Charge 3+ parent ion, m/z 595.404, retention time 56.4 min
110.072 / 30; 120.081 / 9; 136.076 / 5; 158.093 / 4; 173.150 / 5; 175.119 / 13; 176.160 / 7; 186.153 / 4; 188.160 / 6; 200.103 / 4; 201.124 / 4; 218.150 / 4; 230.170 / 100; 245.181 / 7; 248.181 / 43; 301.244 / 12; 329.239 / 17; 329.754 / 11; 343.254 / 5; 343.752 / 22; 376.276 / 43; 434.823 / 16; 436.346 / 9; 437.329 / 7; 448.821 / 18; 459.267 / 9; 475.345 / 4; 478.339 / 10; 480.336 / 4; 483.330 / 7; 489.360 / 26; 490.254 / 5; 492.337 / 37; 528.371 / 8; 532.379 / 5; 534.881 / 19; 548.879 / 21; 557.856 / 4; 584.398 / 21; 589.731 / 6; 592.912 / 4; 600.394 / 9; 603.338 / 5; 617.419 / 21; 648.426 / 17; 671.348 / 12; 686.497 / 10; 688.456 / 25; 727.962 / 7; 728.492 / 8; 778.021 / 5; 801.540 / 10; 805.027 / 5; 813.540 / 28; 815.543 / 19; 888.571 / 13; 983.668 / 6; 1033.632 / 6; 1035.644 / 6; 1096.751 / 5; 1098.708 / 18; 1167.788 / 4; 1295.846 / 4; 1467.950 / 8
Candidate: [+229.1629]-VK[+229.1629]PLSLAQLK[+229.1629]
Probability correct: 0.99
Mods: a TMT 6/10/11-plex tag on the N-terminus, a TMT 6/10/11-plex tag on K2 and a TMT 6/10/11-plex tag on K10 | Calculated monoisotopic mass: 1783.1904 Da | Intensity explained: 58% | Backbone bonds with an ion: 8 of 9 | Source protein: Heat shock protein DnaJ-like (Synpcc7942_2306, Q31KT3) | Location: 62-71 | Protein's organism: Synechococcus elongatus | Measured neutral mass: 1783.190 Da | Order not fixed by the main ion series: P3-L4
Matched peaks:
mz,ion
200.103,int AQ
201.124,int LS
230.170,cleaved tag
245.181,y2^2
301.244,a1
329.239,b1
343.752,b2^2
376.276,y1
448.821,b4^2
483.330,b5-18^2
489.360,y2
492.337,b5^2
548.879,b6^2
584.398,b7^2
589.731,precursor-17^3
600.394,y3-17
617.419,y3
648.426,b8^2
686.497,b2
688.456,y4
728.492,y9^2
801.540,y5
888.571,y6
983.668,b5
1096.751,b6
1098.708,y8
1167.788,b7
1295.846,b8

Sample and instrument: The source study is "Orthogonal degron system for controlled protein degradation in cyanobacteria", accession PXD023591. Sample: Synechococcus elongatus PCC 7942 = FACHB-805. Sample conditions: strain: PCC 7942; method: TMT labelling, nanoLC-MS/MS Q Exactive HF-X, HCD DDA; mixed conditions: uninduced, 2 h induced, 4 h induced degron system (3 replicates each). The peptides result from digestion with trypsin.